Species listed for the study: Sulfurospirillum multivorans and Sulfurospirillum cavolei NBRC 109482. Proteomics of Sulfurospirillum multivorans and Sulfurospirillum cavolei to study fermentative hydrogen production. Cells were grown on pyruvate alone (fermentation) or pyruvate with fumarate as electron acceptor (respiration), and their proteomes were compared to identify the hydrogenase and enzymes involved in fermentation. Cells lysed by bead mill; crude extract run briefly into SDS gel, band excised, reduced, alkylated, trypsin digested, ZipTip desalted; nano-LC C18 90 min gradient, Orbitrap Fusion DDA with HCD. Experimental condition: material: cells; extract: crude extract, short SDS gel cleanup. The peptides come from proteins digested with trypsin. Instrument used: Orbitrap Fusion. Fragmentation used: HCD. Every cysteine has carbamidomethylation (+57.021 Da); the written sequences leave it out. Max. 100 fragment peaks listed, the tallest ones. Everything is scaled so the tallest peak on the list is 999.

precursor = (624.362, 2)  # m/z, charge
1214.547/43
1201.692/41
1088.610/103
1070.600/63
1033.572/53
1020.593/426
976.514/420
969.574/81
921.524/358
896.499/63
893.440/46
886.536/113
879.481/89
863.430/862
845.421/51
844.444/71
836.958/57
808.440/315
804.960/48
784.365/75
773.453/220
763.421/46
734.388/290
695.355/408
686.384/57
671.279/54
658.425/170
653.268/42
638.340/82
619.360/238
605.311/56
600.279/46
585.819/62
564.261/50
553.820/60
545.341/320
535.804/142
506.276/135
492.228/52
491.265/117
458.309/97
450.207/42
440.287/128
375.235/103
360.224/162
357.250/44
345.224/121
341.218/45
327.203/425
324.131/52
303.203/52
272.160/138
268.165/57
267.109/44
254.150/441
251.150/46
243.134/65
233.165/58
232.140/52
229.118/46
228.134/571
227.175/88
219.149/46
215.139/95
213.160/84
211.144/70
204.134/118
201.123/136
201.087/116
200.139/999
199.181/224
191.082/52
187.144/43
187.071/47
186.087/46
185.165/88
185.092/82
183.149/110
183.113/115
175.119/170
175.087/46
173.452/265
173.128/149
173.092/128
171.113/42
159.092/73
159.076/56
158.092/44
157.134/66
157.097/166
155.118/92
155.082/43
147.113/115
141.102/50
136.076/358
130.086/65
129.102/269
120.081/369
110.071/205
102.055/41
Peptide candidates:
* NIVLIGFMGVGK | 0.99
Modifications: none; Cleavages seen: 9 of 11; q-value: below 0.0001; Taxon: Sulfurospirillum multivorans; Neutral mass: 1246.709 Da; Residues whose order the peaks leave open: N1-I2, G6-F7
Assigned peaks:
147.113 → y1
204.134 → y2
303.203 → y3
360.224 → y4
491.265 → y5
695.355 → y7
808.440 → y8
921.524 → y9
1020.593 → y10
228.134 → b2
327.203 → b3
440.287 → b4
129.102 → y1-H2O
130.086 → y1-NH3
200.139 → a2
120.081 → immonium F